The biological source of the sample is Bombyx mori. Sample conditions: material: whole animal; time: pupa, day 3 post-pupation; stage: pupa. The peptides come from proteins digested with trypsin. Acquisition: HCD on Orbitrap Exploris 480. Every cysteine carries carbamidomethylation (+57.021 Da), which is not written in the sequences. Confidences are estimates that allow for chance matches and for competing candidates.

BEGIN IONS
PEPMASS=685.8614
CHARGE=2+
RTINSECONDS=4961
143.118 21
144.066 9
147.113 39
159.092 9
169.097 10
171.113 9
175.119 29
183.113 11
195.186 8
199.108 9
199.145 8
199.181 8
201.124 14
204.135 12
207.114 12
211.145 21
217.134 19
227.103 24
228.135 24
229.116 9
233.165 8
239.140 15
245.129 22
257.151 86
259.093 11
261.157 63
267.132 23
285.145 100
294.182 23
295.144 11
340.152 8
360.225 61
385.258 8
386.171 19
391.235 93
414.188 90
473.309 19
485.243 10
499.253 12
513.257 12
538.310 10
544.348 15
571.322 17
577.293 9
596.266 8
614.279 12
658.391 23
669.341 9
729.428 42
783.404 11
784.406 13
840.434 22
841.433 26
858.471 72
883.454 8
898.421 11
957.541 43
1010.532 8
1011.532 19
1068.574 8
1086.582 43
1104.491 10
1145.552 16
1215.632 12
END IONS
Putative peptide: [+42.0106]-LEEVEANAIVGGK
Reliability: fairly high, 85%
Lower-ranked matches: none of these (very low, 15%)
PTMs: acetylation on the N-terminus
Formula: C59H99N15O22
Precursor mass error: -0.5 ppm
Intensity explained: 55%
Bond coverage: 12 of 12
Neutral mass: 1369.708 Da
Order taken from the database: none
Fragment annotation: y1 at 147.113, y2 at 204.135, a2 at 257.151, int. EE at 259.093, y3 at 261.157, b2-H2O at 267.132, b2 at 285.145, y4 at 360.225, int. EANA at 386.171, b3 at 414.188, y5 at 473.309, b4 at 513.257, y6 at 544.348, y7 at 658.391, y8 at 729.428, y9 at 858.471, b8 at 898.421, y10 at 957.541, y11-H2O at 1068.574, y11 at 1086.582, y12 at 1215.632